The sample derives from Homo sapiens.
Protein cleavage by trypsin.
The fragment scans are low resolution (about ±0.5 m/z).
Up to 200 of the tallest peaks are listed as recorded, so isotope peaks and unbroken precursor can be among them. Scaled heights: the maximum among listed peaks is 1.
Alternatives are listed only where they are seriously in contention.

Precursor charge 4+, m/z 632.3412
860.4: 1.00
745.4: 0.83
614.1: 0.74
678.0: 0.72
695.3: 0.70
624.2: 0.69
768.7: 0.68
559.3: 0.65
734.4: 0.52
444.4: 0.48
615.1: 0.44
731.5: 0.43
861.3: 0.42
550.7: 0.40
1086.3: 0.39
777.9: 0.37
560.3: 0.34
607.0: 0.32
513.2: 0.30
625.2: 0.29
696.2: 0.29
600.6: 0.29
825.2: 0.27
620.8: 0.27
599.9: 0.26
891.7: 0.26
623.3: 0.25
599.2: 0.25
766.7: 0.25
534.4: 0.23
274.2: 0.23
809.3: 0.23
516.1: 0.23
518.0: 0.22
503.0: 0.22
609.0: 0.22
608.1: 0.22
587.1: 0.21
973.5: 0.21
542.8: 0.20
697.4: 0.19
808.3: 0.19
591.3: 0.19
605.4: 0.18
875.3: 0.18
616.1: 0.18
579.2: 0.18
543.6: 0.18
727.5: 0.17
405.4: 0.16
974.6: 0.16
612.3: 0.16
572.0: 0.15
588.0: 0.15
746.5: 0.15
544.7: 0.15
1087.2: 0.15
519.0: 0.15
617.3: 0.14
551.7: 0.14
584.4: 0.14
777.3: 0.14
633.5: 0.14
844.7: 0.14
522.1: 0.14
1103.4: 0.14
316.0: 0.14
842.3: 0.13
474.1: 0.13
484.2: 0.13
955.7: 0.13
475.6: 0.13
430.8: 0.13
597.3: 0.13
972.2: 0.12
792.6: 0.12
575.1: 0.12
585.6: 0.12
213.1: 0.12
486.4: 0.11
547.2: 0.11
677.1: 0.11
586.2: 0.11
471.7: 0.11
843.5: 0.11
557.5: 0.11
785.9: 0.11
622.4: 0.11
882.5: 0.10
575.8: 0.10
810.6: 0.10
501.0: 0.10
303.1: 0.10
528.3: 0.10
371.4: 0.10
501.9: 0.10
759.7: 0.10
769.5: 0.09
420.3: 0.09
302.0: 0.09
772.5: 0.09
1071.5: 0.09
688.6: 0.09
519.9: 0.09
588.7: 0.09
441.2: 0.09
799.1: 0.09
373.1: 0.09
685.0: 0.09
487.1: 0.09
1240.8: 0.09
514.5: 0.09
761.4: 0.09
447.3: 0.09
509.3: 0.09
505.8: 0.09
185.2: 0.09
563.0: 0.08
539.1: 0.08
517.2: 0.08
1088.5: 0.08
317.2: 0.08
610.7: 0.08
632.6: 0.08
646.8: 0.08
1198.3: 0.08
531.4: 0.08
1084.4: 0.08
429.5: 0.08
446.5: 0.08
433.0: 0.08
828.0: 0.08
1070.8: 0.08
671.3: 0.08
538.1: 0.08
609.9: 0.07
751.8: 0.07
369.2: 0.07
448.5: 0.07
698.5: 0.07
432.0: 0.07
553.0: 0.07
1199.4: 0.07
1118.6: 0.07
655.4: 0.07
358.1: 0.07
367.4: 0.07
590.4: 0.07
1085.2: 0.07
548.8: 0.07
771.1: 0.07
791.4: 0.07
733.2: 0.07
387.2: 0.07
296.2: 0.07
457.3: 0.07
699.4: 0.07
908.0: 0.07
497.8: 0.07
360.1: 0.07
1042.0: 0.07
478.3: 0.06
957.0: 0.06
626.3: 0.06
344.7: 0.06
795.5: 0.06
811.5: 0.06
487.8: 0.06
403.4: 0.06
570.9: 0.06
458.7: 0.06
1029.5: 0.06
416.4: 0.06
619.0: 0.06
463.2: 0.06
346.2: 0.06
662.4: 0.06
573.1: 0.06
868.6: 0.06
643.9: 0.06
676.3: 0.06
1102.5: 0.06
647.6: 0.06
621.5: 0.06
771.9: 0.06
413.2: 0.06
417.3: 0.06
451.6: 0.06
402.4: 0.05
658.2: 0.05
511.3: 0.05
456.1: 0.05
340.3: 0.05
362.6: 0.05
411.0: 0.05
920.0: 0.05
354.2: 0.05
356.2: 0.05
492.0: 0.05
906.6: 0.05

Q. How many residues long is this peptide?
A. Residues: 24.

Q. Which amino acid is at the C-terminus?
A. The residue is arginine (R).

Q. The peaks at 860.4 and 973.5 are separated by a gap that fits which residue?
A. They sit 113.1 apart, and that matches leucine or isoleucine (L/I) (residue mass 113.1).

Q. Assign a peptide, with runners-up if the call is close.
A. VILGEDREATGVLLSIDGEDGIVR, 99%

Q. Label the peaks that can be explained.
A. b2 at 213.1; y2 at 274.2; y3 at 387.2; y4 at 444.4; y5 at 559.3; b12²⁺ at 620.8; y7 at 745.4; y7+i at 746.5; y15²⁺ at 772.5; b15²⁺ at 777.9; y8 at 860.4; y8+i at 861.3; b17²⁺ at 891.7; y9 at 973.5; y9+i at 974.6; b10 at 1084.4

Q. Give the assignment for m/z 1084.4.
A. The peak at m/z 1084.4 is b10: the first 10 residues (VILGEDREAT), charge 1+.

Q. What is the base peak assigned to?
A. m/z 860.4: y8, the last 8 residues (DGEDGIVR), charge 1+.

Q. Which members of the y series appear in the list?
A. y2, y3, y4, y5, y7, y8, y9 and y15.

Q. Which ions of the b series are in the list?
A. b2, b10, b12, b15 and b17.